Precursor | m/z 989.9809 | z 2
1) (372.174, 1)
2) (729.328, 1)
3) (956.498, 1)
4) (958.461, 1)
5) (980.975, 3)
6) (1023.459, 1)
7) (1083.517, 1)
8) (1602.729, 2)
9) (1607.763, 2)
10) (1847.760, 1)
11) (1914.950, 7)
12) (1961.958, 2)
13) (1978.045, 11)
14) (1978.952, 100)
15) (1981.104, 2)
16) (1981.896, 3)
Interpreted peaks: 1023.459 y9, 1607.763 y14, 372.174 b3, 729.328 b6, 956.498 b8, 1602.729 b14, 980.975 parent-H2O²⁺, 1978.952 parent
Likeliest peptide: EIELEDKVENM(+15.99)GAQMVK
Estimated probability: 0.85
Other possibilities: EIELEDKVENMGAQM(+15.99)VK, probability 0.05
Localization is not certain.
Modifications: oxidation on M11; Chemical formula: C82H139N21O31S2; Calculated monoisotopic mass: 1977.9387 Da; Error: +4.3 ppm; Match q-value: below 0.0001; Protein: Chaperonin GroEL (groL, A0A3M7TK91); Protein positions: 58-74; Species: Chryseobacterium nematophagum; Order not shown by the fragments: E1-E3, L4-D6, K7-V8, E9-Q14, M15-K17

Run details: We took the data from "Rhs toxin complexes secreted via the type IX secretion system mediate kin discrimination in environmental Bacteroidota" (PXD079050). Sample from Chryseobacterium nematophagum. Sample conditions: material: culture supernatant (secreted proteins); time: overnight culture; extract: TCA precipitation. The peptides come from proteins digested with trypsin. Acquired on timsTOF HT.